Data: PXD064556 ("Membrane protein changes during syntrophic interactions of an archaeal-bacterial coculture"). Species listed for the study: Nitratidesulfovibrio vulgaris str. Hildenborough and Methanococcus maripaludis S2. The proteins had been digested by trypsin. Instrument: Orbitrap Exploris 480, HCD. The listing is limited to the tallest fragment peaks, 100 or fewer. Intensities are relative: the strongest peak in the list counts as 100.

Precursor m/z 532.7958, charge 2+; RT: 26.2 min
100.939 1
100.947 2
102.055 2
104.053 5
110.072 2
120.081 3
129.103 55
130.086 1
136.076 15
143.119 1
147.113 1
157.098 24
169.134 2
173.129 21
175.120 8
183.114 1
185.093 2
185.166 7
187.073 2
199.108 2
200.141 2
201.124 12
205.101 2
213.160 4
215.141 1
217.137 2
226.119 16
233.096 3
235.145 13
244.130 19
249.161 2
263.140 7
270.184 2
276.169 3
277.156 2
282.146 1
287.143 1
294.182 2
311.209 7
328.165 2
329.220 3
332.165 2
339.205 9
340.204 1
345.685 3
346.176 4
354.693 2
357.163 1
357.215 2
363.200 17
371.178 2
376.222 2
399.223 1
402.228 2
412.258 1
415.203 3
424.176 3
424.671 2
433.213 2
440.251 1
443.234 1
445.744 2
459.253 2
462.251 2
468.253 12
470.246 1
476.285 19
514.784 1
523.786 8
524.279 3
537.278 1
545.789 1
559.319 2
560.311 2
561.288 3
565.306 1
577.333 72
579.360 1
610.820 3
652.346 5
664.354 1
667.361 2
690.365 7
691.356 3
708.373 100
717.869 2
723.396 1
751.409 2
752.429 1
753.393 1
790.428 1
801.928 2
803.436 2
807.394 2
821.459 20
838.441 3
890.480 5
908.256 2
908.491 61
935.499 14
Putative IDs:
- GVSLMTISTR (confidence 99%)
Mods: none
Elemental formula: C44H81N13O15S
Backbone bonds with an ion: 8 of 9
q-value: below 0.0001
Protein match: Acetolactate synthase small subunit (ilvN-2, Q72CA7)
Species: Nitratidesulfovibrio vulgaris
Observed mass: 1063.577 Da
Annotated peaks: 104.053 immonium M, 129.103 a2+, 157.098 b2+, 173.129 internal SL-CO, 175.120 y1+, 183.114 internal SL-H2O, 201.124 internal SL, 205.101 internal MT-CO, 215.141 internal TI, 226.119 b3-H2O+, 233.096 internal MT, 244.130 b3+, 276.169 y2+, 329.220 a4+, 332.165 internal SLM, 339.205 b4-H2O+, 345.685 y6-H2O++, 346.176 y3-NH3+, 354.693 y6++, 357.215 b4+, 363.200 y3+, 402.228 y7-H2O++, 433.213 internal SLMT, 445.744 y8-H2O++, 459.253 y4-NH3+, 470.246 b5-H2O+, 476.285 y4+, 523.786 precursor-H2O++, 524.279 precursor-NH3++, 559.319 y5-H2O+, 560.311 y5-NH3+, 577.333 y5+, 690.365 y6-H2O+, 708.373 y6+, 821.459 y7+, 908.491 y8+
Probably co-isolated: VYLVGEPSVSFRDK/3 at m/z 532.62, with 147.113 y1+, 263.140 b2+, 376.222 b3+, 652.346 y5+, 751.409 y6+, 838.441 y7+, 935.499 y8+